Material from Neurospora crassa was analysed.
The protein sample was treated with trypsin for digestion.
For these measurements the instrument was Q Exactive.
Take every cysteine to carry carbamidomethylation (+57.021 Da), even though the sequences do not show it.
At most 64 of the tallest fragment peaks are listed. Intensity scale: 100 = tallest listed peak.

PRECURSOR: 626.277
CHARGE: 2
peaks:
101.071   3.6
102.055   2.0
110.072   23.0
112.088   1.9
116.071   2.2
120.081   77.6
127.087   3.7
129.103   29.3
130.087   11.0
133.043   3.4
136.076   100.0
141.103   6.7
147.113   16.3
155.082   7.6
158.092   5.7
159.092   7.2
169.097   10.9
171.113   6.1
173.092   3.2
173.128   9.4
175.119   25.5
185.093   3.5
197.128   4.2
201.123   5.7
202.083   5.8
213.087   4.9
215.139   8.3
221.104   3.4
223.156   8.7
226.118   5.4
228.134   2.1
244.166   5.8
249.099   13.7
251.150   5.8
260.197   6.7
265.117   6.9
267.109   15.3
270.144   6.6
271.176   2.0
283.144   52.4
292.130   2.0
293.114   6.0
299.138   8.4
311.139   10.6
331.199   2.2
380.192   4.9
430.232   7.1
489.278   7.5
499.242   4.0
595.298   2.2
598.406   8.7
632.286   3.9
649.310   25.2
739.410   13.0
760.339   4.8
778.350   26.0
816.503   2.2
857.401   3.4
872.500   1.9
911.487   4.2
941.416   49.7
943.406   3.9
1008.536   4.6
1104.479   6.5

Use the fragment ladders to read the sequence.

The neutral mass is 1250.539 Da for the 2+ precursor at m/z 626.277.

y ladder as read from the C-terminus, with water plus a proton (19.018) as the base:
y1 175.119: +156.101 = R
y ion 489.278: +314.159 = a gap that could be K + W
y ion 649.310: +160.032 = C(+57.02)
y ion 778.350: +129.040 = E
y ion 941.416: +163.066 = Y
y ion 1104.479: +163.063 = Y
From: last y ion; to: whole peptide (MH+); difference: 147.07 = F

Sequence with mass gaps: FYYEC<gap 314.159>R.

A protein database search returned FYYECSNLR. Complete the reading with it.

Gap 314.159 -> SNL (314.159)
The whole peptide comes to 1250.539 Da, against 1250.539 measured.

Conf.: 99%
Peak labels:
102.055 → immonium E
112.088 → immonium R-NH3
120.081 → immonium F
133.043 → immonium C(cam)
136.076 → immonium Y
158.092 → y1-NH3+
175.119 → y1+
202.083 → int. SN
228.134 → int. NL
265.117 → int. YE-CO
271.176 → y2-NH3+
283.144 → a2+
293.114 → int. YE
311.139 → b2+
489.278 → y4+
632.286 → y5-NH3+
649.310 → y5+
760.339 → y6-H2O+
778.350 → y6+
941.416 → y7+
1104.479 → y8+